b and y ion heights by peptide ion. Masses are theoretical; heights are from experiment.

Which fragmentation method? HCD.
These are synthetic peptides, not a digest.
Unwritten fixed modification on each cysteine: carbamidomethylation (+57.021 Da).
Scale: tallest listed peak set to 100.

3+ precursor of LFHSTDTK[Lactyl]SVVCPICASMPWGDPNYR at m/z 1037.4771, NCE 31
1004.458: 100.00 = y8
549.278: 69.24 = y4
502.733: 31.05 = y8^2
1287.658: 21.14 = b11
1222.531: 15.62 = y10
721.326: 15.37 = y6
175.119: 11.42 = y1
1188.589: 10.46 = b10
1002.489: 10.13 = b8
1293.568: 10.08 = y11
1135.499: 9.03 = y9
907.406: 8.89 = y7
568.253: 7.87 = y9^2
802.373: 6.63 = b7
701.325: 6.06 = b6
1281.577: 5.65 = b22^2
586.298: 5.60 = b5
644.333: 5.15 = b11^2
501.748: 4.41 = b8^2
1089.521: 3.73 = b9
398.219: 3.17 = b3
338.182: 2.80 = y2
1544.741: 2.68 = b13
944.950: 2.67 = b16^2
261.160: 2.44 = b2
243.129: 2.35 = b4^2
1102.513: 2.29 = b19^2
664.305: 2.08 = y5
485.251: 1.97 = b4
594.798: 1.84 = b10^2
1425.636: 1.71 = y24^2
545.264: 1.69 = b9^2
1499.170: 1.45 = y25^2
1053.986: 1.22 = b18^2
452.225: 1.04 = y3
1011.455: 0.80 = y17^2
1447.689: 0.80 = b12
961.921: 0.59 = y16^2
1330.103: 0.39 = b23^2
1888.893: 0.31 = b16

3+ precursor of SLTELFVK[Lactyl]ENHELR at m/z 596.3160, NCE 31
201.123: 100.00 = b2
622.325: 90.58 = y9^2
678.867: 85.79 = y10^2
793.912: 82.71 = y12^2
997.506: 69.24 = y7
499.257: 63.72 = y7^2
797.390: 62.50 = y6
1096.575: 55.32 = y8
668.347: 50.29 = y5
548.791: 45.80 = y8^2
288.203: 44.07 = y2
175.119: 38.84 = y1
1243.643: 34.77 = y9
417.246: 27.56 = y3
302.171: 23.99 = b3
554.305: 19.75 = y4
743.388: 19.51 = y11^2
431.214: 10.08 = b4
560.300: 6.68 = b9^2
399.199: 6.07 = y6^2
334.677: 5.54 = y5^2
1356.727: 5.00 = y10
277.656: 4.32 = y4^2
850.454: 4.04 = y13^2
617.322: 2.30 = b10^2
790.435: 1.54 = b7
691.366: 0.95 = b6
750.372: 0.65 = b12^2
1485.770: 0.24 = y11
209.126: 0.18 = y3^2

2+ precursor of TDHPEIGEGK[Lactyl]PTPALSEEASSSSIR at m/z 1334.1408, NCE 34
354.141: 100.00 = b3
1531.760: 92.19 = y15
580.236: 60.01 = b5
1136.522: 34.69 = b10
1333.659: 34.18 = y13
693.320: 31.69 = b6
707.368: 29.76 = y7
1974.961: 22.66 = y19
1052.485: 21.36 = y10
175.119: 17.59 = y1

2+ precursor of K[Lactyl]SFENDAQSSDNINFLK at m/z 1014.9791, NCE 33
521.308: 100.00 = y4
435.224: 97.41 = b3
1037.526: 92.53 = y9
288.155: 70.51 = b2
1236.622: 63.48 = y11
147.113: 52.88 = y1
950.494: 49.49 = y8
1465.692: 48.56 = y13
407.265: 46.29 = y3
260.197: 43.55 = y2
748.435: 41.38 = y6
564.266: 32.59 = b4
634.392: 28.22 = y5
1594.734: 27.08 = y14
1351.649: 25.39 = y12
1165.585: 20.07 = y10

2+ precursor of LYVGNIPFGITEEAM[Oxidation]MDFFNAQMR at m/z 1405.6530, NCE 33
913.435: 100.00 = y7
277.155: 70.51 = b2
175.119: 64.79 = y1
547.287: 47.31 = b5
660.372: 44.53 = b6
1159.502: 39.92 = y9
1028.462: 38.01 = y8
1736.708: 31.96 = y14
505.255: 25.83 = y4
1377.575: 25.46 = y11
1635.660: 23.32 = y13
306.159: 22.20 = y2

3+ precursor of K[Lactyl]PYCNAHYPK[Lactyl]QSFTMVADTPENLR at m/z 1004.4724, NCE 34
915.453: 100.00 = y8
729.389: 98.68 = y6
1014.521: 57.96 = y9
628.341: 47.39 = y5
298.176: 45.31 = b2
1246.610: 44.51 = y11
844.416: 41.24 = y7
1145.562: 38.70 = y10
175.119: 33.08 = y1
461.239: 31.20 = b3
1480.710: 16.78 = y13
1393.678: 15.86 = y12
402.246: 12.61 = y3
1608.769: 6.43 = y14
288.203: 6.22 = y2
1905.938: 4.31 = y16
314.674: 3.81 = y5^2
943.409: 3.07 = b7
403.679: 2.80 = b6^2

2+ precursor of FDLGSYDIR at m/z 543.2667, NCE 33
710.347: 100.00 = y6
288.203: 92.63 = y2
823.431: 71.44 = y7
263.103: 50.44 = b2
938.458: 35.67 = y8
653.325: 25.42 = y5
175.119: 17.75 = y1
566.293: 9.90 = y4
403.230: 5.23 = y3
376.187: 1.68 = b3
327.166: 0.56 = y5^2